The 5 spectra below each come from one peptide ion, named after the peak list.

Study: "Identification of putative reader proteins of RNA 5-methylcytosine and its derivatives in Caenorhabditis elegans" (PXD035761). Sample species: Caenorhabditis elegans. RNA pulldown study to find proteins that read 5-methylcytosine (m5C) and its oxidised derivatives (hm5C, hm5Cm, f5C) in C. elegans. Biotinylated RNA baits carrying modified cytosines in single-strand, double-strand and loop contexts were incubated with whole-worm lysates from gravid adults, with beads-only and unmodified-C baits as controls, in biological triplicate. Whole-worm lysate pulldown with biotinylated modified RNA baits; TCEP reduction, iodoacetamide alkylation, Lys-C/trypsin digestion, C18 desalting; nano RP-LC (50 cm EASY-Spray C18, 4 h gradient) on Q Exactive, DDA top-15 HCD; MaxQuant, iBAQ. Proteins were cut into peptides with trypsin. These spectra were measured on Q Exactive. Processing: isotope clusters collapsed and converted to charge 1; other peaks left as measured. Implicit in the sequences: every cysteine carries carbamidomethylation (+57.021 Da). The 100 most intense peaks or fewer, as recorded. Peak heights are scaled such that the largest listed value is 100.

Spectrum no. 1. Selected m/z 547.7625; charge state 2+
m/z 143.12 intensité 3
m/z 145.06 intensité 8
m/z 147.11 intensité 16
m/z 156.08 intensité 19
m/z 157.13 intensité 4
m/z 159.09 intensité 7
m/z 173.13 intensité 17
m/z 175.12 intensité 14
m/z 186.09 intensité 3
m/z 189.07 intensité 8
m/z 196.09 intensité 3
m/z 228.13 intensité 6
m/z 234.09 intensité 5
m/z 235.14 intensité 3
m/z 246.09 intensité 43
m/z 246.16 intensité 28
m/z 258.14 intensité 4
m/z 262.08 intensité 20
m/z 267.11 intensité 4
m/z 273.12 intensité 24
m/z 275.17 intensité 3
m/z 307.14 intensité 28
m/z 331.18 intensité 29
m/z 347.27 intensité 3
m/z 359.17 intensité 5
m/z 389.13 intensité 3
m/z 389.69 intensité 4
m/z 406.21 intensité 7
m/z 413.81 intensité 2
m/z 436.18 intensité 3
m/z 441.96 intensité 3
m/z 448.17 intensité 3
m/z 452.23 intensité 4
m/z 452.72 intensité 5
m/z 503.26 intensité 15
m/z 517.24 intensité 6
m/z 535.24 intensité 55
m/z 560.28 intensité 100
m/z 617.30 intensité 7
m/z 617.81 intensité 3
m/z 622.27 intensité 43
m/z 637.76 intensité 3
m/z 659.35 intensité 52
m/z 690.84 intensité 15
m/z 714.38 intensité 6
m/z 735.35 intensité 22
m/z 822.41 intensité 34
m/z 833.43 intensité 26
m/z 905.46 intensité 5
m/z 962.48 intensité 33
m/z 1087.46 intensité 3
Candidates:
#1 MGGLISPMCK isolated at M+1 90%
Modifications: only the fixed ones
Matched intensity: 38%
Backbone bonds with an ion: 8 of 9
Explained peaks: y1 = 147.11; b2 = 189.07; internal-GGL = 228.13; b3 = 246.09; y2 = 307.14; a4 = 331.18; b4 = 359.17; internal-PMC = 389.13; y4 = 535.24; y5 = 622.27; y6 = 735.35; y8 = 905.46; y9 = 962.48

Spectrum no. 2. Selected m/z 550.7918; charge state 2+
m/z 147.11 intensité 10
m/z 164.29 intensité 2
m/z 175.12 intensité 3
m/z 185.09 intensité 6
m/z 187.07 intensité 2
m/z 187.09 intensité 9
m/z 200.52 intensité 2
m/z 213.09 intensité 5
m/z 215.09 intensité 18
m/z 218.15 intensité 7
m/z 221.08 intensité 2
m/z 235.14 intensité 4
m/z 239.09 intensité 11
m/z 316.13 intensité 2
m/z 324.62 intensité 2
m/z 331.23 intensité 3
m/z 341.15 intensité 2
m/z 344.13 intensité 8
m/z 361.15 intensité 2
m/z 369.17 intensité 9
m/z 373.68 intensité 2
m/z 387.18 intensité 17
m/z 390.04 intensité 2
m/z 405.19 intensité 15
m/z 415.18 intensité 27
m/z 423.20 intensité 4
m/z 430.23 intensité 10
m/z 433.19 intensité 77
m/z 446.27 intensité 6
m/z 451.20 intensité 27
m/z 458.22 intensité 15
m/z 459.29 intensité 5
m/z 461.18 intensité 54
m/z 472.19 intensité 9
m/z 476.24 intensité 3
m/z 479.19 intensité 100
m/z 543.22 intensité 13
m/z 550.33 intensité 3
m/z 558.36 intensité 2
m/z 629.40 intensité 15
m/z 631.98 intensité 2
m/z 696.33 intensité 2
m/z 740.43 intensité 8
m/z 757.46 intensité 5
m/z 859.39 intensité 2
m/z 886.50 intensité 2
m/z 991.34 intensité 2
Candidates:
#1 [+26.0157]-MGEQAVQLAK 90%
Modifications: an acetaldehyde adduct on the N-terminus
Matched intensity: 22%
Backbone bonds with an ion: 8 of 9
Explained peaks: y1 = 147.11; a2 = 187.09; b2 = 215.09; y2 = 218.15; a3 = 316.13; y3 = 331.23; b3 = 344.13; y4 = 459.29; b4 = 472.19; b5 = 543.22; y5 = 558.36; y6 = 629.40; y7-NH3 = 740.43; y7 = 757.46; y8 = 886.50

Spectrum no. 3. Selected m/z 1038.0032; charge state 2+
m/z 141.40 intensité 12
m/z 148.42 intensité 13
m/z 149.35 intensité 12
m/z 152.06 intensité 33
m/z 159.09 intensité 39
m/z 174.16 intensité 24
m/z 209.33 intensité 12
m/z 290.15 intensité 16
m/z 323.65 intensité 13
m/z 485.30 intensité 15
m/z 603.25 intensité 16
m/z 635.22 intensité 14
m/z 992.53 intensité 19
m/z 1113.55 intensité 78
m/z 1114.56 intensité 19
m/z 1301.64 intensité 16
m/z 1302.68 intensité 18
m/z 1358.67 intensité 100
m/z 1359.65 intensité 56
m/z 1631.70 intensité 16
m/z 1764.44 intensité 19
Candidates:
#1 IGWMDIGSTPEIQLGADDR isolated at M+1 90%
Modifications: none
Matched intensity: 47%
Backbone bonds with an ion: 5 of 18
Explained peaks: imm(W) = 159.09; y2 = 290.15; b5 = 603.25; y10 = 1113.55; y12 = 1301.64; y13 = 1358.67

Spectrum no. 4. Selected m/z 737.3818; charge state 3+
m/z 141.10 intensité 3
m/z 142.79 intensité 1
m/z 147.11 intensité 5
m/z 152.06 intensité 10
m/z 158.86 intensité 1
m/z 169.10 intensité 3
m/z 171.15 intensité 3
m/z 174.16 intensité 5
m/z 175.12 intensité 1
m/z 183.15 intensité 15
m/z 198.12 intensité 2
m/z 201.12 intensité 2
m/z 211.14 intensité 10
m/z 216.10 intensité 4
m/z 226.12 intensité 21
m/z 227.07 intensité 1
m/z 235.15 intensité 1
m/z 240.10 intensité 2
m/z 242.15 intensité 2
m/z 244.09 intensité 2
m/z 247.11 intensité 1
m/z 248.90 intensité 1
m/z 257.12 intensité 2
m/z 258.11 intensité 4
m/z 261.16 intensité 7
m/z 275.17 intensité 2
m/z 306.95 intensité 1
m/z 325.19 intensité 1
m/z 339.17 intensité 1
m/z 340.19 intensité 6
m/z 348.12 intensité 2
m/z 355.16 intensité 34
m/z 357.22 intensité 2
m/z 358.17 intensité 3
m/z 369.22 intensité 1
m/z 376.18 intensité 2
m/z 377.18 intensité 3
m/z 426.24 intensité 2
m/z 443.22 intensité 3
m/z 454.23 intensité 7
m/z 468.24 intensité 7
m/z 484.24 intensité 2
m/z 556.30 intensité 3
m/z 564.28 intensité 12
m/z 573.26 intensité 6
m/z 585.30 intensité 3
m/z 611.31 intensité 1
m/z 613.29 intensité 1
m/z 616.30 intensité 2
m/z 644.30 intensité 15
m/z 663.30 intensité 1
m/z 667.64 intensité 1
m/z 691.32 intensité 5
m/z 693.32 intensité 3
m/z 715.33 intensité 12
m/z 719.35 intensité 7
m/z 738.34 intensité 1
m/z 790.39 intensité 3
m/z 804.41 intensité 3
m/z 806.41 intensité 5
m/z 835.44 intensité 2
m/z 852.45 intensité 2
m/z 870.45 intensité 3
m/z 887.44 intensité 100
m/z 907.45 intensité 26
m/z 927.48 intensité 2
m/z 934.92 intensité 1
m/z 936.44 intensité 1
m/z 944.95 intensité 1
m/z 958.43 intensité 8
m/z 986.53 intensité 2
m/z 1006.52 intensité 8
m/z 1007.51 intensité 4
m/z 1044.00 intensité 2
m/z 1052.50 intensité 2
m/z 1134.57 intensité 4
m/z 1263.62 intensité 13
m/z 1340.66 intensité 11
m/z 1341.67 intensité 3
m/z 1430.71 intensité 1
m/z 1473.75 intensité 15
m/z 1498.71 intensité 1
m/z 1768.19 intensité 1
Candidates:
#1 VSQQLQSVPQEVPASLDEQK 90%
Modifications: none
Matched intensity: 41%
Backbone bonds with an ion: 8 of 19
Explained peaks: y1 = 147.11; b2-H2O = 169.10; y2 = 275.17; internal-VPQ = 325.19; internal-PQE = 355.16; b4 = 443.22; internal-VPQE = 454.23; internal-PASLD = 484.24; b5 = 556.30; y6 = 719.35; y7 = 790.39; b8-H2O = 852.45; y8 = 887.44; y12 = 1340.66; y12 13C = 1341.67; b14-H2O = 1473.75

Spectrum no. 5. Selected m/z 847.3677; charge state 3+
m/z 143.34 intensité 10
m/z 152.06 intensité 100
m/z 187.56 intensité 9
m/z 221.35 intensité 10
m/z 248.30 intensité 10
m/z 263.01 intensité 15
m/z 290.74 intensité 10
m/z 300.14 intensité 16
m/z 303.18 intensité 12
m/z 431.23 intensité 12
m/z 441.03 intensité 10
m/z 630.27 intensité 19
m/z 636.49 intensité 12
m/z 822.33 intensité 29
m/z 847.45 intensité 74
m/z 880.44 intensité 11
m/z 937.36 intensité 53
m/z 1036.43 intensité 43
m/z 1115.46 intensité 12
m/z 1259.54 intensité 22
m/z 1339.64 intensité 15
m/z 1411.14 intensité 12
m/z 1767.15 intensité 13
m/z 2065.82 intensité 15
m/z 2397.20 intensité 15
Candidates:
#1 IPDSMQNELCAMLVDCCAQQR isolated at M+1 90%
Modifications: only the fixed ones
Matched intensity: 31%
Backbone bonds with an ion: 6 of 20
Explained peaks: y2 = 303.18; y3 = 431.23; y6 = 822.33; y7 = 937.36; y8 = 1036.43; b11 = 1259.54